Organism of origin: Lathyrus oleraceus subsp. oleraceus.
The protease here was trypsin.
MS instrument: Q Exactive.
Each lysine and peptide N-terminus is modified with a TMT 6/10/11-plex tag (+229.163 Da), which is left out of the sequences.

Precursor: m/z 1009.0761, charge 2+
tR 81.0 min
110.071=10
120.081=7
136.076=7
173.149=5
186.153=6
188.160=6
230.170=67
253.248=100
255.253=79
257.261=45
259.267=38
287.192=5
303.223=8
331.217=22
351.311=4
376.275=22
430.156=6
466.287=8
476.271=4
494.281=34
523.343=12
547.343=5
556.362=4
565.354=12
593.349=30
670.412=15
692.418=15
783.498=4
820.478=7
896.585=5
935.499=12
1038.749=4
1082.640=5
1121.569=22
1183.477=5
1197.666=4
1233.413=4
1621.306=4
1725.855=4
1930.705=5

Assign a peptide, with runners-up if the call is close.
TYVVQDADIIFFK
Chance of being right: 99%

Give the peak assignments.
120.081  imm(F)
136.076  imm(Y)
230.170  intact tag
303.223  a1
331.217  b1
376.275  y1
430.156  int QDAD
466.287  a2
476.271  b2-H2O
494.281  b2
523.343  y2
565.354  a3
593.349  b3
670.412  y3
692.418  b4
783.498  y4
820.478  b5
896.585  y5
935.499  b6
1082.640  y7
1121.569  b8
1197.666  y8